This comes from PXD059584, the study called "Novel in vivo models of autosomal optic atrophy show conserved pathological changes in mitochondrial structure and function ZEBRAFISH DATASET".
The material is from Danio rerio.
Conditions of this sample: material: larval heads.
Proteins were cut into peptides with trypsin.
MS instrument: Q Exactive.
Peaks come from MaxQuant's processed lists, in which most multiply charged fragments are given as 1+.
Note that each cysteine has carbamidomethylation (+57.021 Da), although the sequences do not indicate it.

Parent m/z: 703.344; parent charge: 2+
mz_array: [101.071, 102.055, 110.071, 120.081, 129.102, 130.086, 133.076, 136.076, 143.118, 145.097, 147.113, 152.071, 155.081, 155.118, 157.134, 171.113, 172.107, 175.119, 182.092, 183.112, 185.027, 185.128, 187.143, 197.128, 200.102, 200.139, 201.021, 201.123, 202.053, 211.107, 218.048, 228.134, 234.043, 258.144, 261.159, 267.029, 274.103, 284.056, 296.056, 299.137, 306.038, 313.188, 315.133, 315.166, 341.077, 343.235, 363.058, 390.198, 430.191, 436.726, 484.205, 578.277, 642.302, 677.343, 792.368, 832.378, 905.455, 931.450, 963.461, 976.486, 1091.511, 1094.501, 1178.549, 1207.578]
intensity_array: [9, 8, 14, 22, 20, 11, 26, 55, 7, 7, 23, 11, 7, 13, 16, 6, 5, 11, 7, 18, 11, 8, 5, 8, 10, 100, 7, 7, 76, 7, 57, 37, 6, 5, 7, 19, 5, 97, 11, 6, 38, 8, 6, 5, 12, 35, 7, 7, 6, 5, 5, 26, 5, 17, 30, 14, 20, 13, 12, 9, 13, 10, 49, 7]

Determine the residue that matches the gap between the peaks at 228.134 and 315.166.
With a residue mass of 87.032, serine (S) matches the gap of 87.032.

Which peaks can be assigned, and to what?
102.055 E immonium
129.102 y1-H2O
130.086 y1-NH3
147.113 y1
200.139 a2
211.107 b2-NH3
228.134 b2
258.144 y2-H2O
274.103 SDA internal
315.166 b3
390.198 y3
430.191 b4
484.205 b5-NH3
578.277 y5
677.343 y6
792.368 y7
905.455 y8
976.486 y9
1091.511 y10
1178.549 y11

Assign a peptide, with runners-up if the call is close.
NLSDAIDVSTNEK
Estimated confidence: 99%

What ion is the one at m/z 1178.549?
What appears at m/z 1178.549 is y11, namely the last 11 residues (SDAIDVSTNEK), charge 1+.